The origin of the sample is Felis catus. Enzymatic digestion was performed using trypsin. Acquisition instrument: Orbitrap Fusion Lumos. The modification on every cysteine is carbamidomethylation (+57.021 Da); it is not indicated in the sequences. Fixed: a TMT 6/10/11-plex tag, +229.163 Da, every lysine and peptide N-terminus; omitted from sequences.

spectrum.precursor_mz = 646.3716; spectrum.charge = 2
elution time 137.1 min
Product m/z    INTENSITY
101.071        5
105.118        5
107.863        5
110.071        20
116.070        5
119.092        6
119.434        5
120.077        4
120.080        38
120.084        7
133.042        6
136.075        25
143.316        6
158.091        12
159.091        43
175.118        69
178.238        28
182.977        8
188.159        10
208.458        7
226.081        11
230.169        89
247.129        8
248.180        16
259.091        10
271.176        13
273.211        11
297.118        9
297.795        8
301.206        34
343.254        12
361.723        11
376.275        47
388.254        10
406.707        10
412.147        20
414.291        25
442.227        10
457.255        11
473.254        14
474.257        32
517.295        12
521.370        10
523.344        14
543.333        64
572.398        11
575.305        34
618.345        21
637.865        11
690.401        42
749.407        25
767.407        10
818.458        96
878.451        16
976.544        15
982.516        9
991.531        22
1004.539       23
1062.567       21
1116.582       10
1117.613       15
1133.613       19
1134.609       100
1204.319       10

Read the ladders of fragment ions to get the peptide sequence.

The precursor ion at m/z 646.3716 carries charge 2+, so its neutral mass is 1290.729 Da.

Here is the y series, read from the C-terminus and starting from water plus a proton (19.018):
y1 175.118: +156.100 = R
y? 749.407: +574.289 = a gap, left open
y? 878.451: +129.044 = E
y? 991.531: +113.080 = L/I
Subtracting the last y ion from MH+: 300.20 = A with the terminal +229.16

b ions, from the N-terminus, starting at a proton (1.007):
b1 301.206: +300.199 = A with the terminal +229.16
b2 414.291: +113.085 = L/I
b3 543.333: +129.042 = E
b4 690.401: +147.068 = F
b5 818.458: +128.057 = Q
b6 1004.539: +186.081 = W
b7 1117.613: +113.074 = L/I
Last b -> MH+ - H2O (whole peptide): 156.11 = R

So the match is ALEFQWLR, and its mass works out to 1290.729 Da. The steps do not tell L from I, so the letters chosen there are not shown by the ladders.

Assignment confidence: very strong
Annotated peaks:
175.118: y1
749.407: y5
878.451: y6
991.531: y7
301.206: b1
414.291: b2
543.333: b3
690.401: b4
818.458: b5
1004.539: b6
1117.613: b7
158.091: y1-NH3
271.176: y2-NH3
457.255: y3-NH3
273.211: a1
976.544: a6
101.071: imm. Q
120.080: imm. F
159.091: imm. W
230.169: whole tag